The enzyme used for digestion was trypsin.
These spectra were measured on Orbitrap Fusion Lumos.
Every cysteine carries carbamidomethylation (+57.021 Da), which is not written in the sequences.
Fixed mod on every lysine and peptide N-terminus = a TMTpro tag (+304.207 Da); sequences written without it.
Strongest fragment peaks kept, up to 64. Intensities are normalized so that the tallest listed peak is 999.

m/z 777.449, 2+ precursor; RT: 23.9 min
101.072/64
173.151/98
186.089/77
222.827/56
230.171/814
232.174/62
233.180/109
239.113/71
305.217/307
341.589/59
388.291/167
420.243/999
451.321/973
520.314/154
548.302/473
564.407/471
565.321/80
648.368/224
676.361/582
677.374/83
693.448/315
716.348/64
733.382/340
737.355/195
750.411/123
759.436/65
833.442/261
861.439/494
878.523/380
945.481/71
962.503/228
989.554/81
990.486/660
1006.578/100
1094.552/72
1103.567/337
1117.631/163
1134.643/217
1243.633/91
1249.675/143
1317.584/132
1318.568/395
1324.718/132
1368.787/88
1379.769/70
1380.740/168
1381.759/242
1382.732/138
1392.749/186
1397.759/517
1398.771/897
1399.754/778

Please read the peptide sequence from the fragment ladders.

Given a precursor m/z of 777.449 and a charge of 2+, the neutral mass equals 1552.883 Da.

y series, reading in from the C-terminus, initial value water plus a proton (19.018):
y1 451.321: +432.303 = K(+304.21)
y2 564.407: +113.086 = L/I
y3 693.448: +129.041 = E
y5 878.523: +185.075 = possibly A + N, or G + Q (order not shown)
y6 1006.578: +128.055 = Q
y7 1134.643: +128.065 = Q
What remains between the final y ion and the whole peptide (MH+)? 419.25 = D with the terminal +304.21

We read the b series from the N-terminus, starting from a proton (1.007):
b1 420.243: +419.236 = D with the terminal +304.21
b2 548.302: +128.059 = Q
b3 676.361: +128.059 = Q
b4 733.382: +57.021 = G
b5 861.439: +128.057 = Q
b6 990.486: +129.047 = E
b7 1103.567: +113.081 = L/I
Delta (MH+ - H2O - last b): 432.31 = K(+304.21)

The spectrum matches DQQGQELK, whose calculated mass is 1552.871 Da. The mass differences alone cannot distinguish L from I.

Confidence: 99%
Annotated peaks:
immonium Q	101.072
internal QG	186.089
tag ion	305.217
b1	420.243
y1	451.321
b2	548.302
y2	564.407
a3	648.368
b3	676.361
y3	693.448
b4-NH3	716.348
b4	733.382
a5	833.442
b5	861.439
y5	878.523
y6-NH3	989.554
b6	990.486
y6	1006.578
b7	1103.567
y7-NH3	1117.631
y7	1134.643